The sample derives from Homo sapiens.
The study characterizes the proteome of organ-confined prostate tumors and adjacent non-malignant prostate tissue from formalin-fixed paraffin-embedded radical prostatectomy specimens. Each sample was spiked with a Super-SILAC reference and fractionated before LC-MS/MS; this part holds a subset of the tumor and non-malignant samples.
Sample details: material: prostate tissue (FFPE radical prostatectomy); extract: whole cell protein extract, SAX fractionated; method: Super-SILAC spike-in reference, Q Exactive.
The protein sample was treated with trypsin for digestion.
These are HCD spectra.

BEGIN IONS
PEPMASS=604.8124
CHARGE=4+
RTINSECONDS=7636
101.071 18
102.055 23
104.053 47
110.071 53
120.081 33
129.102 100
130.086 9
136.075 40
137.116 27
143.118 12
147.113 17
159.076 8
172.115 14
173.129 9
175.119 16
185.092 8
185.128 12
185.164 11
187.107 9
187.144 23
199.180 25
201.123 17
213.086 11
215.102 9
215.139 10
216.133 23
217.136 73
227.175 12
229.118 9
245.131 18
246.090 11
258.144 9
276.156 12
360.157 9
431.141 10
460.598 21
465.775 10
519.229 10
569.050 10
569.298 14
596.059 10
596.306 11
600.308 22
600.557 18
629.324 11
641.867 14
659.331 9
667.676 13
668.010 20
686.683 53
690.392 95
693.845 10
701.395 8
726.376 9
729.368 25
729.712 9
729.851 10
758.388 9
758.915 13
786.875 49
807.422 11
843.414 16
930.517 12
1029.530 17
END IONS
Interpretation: (+42.01)-TSKGPEEEHPSVTLFRQYLR
Estimated probability: 90%
Monoisotopic mass: 2415.2183 Da | Intensity explained: 41% | From protein: Aminoacylase-1 (ACY1, Q03154) | Organism: Homo sapiens | Stretches of unproven order: S2-K3, P5-E8, S11-L19
Explained peaks: [(101.071, "Q immonium"), (102.055, "E immonium"), (110.071, "H immonium"), (120.081, "F immonium"), (136.075, "Y immonium"), (175.119, "y1"), (213.086, "b2-H2O"), (460.598, "y11+++"), (519.229, "b9++"), (569.050, "y19++++"), (569.298, "y19++++ isotope"), (600.308, "precursor-H2O++++"), (600.557, "precursor-NH3++++"), (641.867, "y10++"), (667.676, "y16+++"), (668.010, "y16+++ isotope"), (686.683, "y17+++"), (690.392, "y11++"), (758.388, "y19+++"), (758.915, "y12++"), (1029.530, "y17++")]